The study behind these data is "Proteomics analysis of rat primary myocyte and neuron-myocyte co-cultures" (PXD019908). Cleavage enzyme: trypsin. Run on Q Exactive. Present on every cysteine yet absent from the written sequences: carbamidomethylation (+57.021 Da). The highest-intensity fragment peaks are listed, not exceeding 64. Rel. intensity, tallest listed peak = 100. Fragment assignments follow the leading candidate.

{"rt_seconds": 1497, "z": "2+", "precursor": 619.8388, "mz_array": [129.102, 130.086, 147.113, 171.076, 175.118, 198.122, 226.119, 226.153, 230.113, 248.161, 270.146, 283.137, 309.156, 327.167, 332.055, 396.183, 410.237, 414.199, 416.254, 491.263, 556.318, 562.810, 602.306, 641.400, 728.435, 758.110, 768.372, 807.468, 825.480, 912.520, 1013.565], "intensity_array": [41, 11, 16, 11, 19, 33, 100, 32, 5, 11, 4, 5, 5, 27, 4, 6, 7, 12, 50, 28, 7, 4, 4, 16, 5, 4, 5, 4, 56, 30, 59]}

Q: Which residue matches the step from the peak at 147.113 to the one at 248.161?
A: Taking the difference yields 101.048, in agreement with threonine (T), residue mass 101.048.

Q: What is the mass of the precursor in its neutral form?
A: The m/z less the proton mass (1.00728), all multiplied by 2, is 1237.663 Da.

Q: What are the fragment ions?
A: 129.102 (y1-18), 130.086 (y1-17), 147.113 (y1), 198.122 (a2), 226.119 (b2), 230.113 (int(QT)), 248.161 (y2), 270.146 (int(PAT)), 309.156 (b3-18), 327.167 (b3), 396.183 (b4-18), 414.199 (b4), 416.254 (y4), 562.810 (y11-17^2), 641.400 (y6), 728.435 (y7), 807.468 (y8-18), 825.480 (y8), 912.520 (y9), 1013.565 (y10)

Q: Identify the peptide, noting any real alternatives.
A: {"PQTSPSPKPATK": "99%"}